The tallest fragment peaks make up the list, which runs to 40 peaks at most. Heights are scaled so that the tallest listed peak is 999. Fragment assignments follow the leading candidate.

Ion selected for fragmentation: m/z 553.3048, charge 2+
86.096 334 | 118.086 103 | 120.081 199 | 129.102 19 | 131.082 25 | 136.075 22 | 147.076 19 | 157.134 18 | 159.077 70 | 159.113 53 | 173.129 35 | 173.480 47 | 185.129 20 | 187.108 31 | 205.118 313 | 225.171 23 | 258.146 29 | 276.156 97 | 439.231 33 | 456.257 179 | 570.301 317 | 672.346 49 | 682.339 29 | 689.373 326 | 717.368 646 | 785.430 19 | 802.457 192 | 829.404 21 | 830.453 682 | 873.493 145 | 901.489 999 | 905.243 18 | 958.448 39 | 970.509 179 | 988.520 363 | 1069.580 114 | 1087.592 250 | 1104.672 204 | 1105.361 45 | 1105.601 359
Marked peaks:
mz,ion
118.086,y1
205.118,y2
276.156,y3
456.257,b4
570.301,b5
717.368,b6
830.453,b7
901.489,b8
988.520,b9
187.108,y2-H2O
258.146,y3-H2O
439.231,b4-NH3
970.509,b9-H2O
689.373,a6
802.457,a7
873.493,a8
1105.601,prec
131.082,int AS-CO
157.134,int LA-CO
159.077,int AS
185.129,int LA
86.096,Imm-L/I
120.081,Imm-F
Proposed peptide: RLADNFIASV (prob. 99%)
Modifications: none; Calculated monoisotopic mass: 1104.5928 Da; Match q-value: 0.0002

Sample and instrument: The sample analysed here came from Homo sapiens. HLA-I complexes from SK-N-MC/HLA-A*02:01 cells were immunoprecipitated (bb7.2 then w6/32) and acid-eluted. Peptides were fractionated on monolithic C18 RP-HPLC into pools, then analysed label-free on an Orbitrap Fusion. Experimental condition: run type: fraction series; strain: SK-N-MC expressing HLA-A*02:01; material: cells; health: Ewing sarcoma; treatment: untreated; extract: HLA class I peptides (bb7.2 immunoprecipitation); fraction: 4. No protease was added before measurement. Measured on Orbitrap Fusion.